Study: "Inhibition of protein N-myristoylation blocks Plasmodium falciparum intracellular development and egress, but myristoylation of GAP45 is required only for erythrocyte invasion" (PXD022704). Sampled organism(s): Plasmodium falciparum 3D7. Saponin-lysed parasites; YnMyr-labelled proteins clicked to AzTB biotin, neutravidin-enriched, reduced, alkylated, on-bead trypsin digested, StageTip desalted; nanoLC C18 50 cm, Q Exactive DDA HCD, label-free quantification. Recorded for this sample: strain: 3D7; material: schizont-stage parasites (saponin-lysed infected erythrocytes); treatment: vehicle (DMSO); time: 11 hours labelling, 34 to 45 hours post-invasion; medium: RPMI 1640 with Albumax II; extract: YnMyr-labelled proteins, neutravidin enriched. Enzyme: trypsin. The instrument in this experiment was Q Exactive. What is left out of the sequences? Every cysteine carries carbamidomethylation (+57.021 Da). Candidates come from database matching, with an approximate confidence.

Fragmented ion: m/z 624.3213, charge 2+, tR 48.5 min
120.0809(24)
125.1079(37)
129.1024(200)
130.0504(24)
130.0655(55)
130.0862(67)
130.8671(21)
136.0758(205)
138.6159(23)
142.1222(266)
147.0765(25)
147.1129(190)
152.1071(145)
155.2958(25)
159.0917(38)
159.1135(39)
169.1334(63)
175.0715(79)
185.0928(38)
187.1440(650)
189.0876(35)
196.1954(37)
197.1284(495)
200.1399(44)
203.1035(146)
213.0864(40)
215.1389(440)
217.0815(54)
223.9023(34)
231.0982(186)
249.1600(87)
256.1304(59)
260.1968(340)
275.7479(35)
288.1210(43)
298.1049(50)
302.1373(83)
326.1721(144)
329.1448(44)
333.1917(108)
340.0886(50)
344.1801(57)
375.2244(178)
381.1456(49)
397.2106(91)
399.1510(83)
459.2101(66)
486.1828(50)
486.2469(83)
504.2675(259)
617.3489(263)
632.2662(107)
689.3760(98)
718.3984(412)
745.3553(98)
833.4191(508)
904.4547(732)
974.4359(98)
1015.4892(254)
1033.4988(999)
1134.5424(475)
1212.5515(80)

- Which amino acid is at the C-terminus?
  Lysine (K)

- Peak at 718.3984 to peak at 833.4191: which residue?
  Spacing 115.0207 -> aspartate (D), residue mass 115.0269.

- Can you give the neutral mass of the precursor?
  It comes to 1246.628 Da, via (m/z − 1.00728) × 2.

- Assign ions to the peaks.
  1033.4988 = y9+, 904.4547 = y8+, 187.1440 = a2+, 833.4191 = y7+, 197.1284 = b2-H2O+, 1134.5424 = y10+, 215.1389 = b2+, 718.3984 = y6+, 260.1968 = y2+, 617.3489 = y5+, 504.2675 = y4+, 1015.4892 = y9-H2O+, 129.1024 = y1-H2O+, 147.1129 = y1+, 231.0982 = internal TE, 375.2244 = y3+, 203.1035 = internal TE-CO, 326.1721 = b3-H2O+, 397.2106 = b4-H2O+, 486.2469 = y4-H2O+, 130.0862 = y1-NH3+, 459.2101 = internal DTLE, 344.1801 = b3+, 217.0815 = internal DT, 288.1210 = internal ADT, 213.0864 = internal TE-H2O, 189.0876 = internal DT-CO

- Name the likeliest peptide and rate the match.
  LTEADTLEDLK
Chance of being right: 0.99